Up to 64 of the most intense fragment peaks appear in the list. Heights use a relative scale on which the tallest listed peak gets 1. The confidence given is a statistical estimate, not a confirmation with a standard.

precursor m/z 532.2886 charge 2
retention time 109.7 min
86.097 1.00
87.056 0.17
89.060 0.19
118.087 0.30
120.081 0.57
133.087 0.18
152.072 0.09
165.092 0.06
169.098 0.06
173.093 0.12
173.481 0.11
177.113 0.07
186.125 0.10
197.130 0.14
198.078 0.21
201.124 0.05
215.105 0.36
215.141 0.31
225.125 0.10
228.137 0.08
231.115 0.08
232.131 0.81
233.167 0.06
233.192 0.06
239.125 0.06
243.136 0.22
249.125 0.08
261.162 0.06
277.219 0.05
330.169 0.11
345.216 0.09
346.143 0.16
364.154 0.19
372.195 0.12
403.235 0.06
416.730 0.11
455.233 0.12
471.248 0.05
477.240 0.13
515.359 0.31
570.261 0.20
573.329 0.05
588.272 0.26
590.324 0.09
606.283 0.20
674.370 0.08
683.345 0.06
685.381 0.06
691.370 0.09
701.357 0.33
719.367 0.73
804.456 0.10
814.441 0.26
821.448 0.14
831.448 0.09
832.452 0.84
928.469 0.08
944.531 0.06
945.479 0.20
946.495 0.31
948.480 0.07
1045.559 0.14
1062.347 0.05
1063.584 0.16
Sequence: ELFTDLINV
Reliability: confident, 99%
Competing matches: none found
Elemental formula: C49H78N10O16
Mass error: +2.7 ppm
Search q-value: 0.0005
Order taken from the database: E1-L2, F3-T4
Identified fragments: imm(L/I) = 86.097 | imm(N) = 87.056 | y_1+ = 118.087 | imm(F) = 120.081 | y_2-NH3+ = 215.105 | a_2+ = 215.141 | b_2-H2O+ = 225.125 | int(IN) = 228.137 | int(FT-H2O) = 231.115 | y_2+ = 232.131 | int(LF-CO) = 233.167 | b_2+ = 243.136 | int(FT) = 249.125 | int(LF) = 261.162 | int(TDL) = 330.169 | y_3+ = 345.216 | int(FTD-H2O) = 346.143 | int(FTD) = 364.154 | b_3-H2O+ = 372.195 | int(LFTD) = 477.240 | y_5+ = 573.329 | b_5-H2O+ = 588.272 | b_5+ = 606.283 | a_6+ = 691.370 | b_6-H2O+ = 701.357 | b_6+ = 719.367 | a_7+ = 804.456 | b_7-H2O+ = 814.441 | y_7+ = 821.448 | b_7+ = 832.452 | b_8+ = 946.495

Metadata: Source species: Homo sapiens. The sample: run type: fraction series; strain: SK-N-MC expressing HLA-A*02:01; material: cells; health: Ewing sarcoma; treatment: untreated; extract: HLA class I peptides (bb7.2 immunoprecipitation); fraction: 9. Digestion protocol: none (no protease). The experiment used Orbitrap Fusion as its mass spectrometer.